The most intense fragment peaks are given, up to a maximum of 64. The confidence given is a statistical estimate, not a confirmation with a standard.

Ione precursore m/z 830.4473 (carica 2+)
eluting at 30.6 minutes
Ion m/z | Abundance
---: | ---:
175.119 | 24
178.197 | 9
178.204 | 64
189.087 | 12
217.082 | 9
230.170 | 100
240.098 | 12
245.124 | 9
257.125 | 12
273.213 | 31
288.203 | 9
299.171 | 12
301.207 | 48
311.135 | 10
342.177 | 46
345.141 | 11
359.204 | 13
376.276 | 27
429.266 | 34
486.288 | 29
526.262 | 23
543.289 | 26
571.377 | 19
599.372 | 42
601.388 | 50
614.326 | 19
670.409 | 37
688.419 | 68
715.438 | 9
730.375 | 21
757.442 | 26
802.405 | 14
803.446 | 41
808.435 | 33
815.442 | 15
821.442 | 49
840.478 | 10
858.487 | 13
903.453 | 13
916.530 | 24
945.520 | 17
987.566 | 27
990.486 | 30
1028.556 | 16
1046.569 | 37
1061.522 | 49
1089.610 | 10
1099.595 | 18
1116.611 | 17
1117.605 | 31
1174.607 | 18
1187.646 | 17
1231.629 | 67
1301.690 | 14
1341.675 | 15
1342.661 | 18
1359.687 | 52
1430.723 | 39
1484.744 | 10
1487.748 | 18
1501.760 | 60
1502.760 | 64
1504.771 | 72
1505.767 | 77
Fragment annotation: 175.119 -> y1; 359.204 -> y3; 543.289 -> y5; 614.326 -> y6; 802.405 -> y8; 903.453 -> y9; 990.486 -> y10; 1061.522 -> y11; 1174.607 -> y12; 1231.629 -> y13; 1359.687 -> y14; 301.207 -> b1; 429.266 -> b2; 486.288 -> b3; 599.372 -> b4; 670.409 -> b5; 757.442 -> b6; 858.487 -> b7; 945.520 -> b8; 1046.569 -> b9; 1117.605 -> b10; 1301.690 -> b12; 245.124 -> y2-NH3; 342.177 -> y3-NH3; 526.262 -> y5-NH3; 1341.675 -> y14-H2O; 1342.661 -> y14-NH3; 840.478 -> b7-H2O; 1028.556 -> b9-H2O; 1099.595 -> b10-H2O; 273.213 -> a1; 571.377 -> a4; 1089.610 -> a10; 821.442 -> precursor-H2O^2; 189.087 -> int ST; 299.171 -> int QGL; 230.170 -> cleaved tag
Ranked matches:
  [TMT6plex]-AQGLASTSTAPSPSR (confidence 0.99)
PTMs: a TMT 6/10/11-plex tag on the N-terminus; Formula: C66[13C]4H119N20[15N]O25; Precursor mass error: +0.6 ppm; Explained intensity: 56%; Bonds covered: 12 of 14; From protein: AN1-type zinc finger protein 2B (Zfand2b, Q91X58); Neutral mass: 1658.880 Da

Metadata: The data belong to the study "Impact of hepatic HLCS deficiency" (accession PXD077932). The sample originates from Mus musculus. Conditions of this sample: run type: fraction series; material: liver; genotype: Hlcs floxed; time: 24 h fasted; tmt mix: eGFP-injected control and iCre-injected Hlcs liver knockout; fraction: 18. enzyme=trypsin. Setup: Orbitrap Fusion Lumos, HCD.